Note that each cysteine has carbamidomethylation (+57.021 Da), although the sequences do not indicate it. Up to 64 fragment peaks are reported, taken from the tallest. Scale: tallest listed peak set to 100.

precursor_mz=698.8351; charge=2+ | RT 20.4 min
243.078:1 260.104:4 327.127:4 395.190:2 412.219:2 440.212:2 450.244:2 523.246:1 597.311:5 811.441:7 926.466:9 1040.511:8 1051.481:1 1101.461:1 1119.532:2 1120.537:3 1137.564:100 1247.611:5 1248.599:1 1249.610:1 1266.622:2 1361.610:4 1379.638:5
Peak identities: 450.244 = y(3), 597.311 = y(4), 811.441 = y(6), 926.466 = y(7), 1040.511 = y(8), 1137.564 = y(9), 260.104 = b(2), 1120.537 = y(9)-NH3, 1247.611 = y(10)-H2O, 1248.599 = y(10)-NH3, 243.078 = b(2)-NH3, 327.127 = PND internal, 440.212 = PNDI internal, 1249.610 = y(10)-NH3 isotope
Sequences that fit:
- MQPNDITFFQR	99%
Molecular formula: C62H93N17O18S | Theoretical neutral mass: 1395.6605 Da | Error: -3.5 ppm | Share of listed intensity explained: 89% | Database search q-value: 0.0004 | Order taken from the database: M1-Q2, I6-T7, F9-R11

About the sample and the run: The enzyme used for digestion was trypsin. Instrument = timsTOF Pro.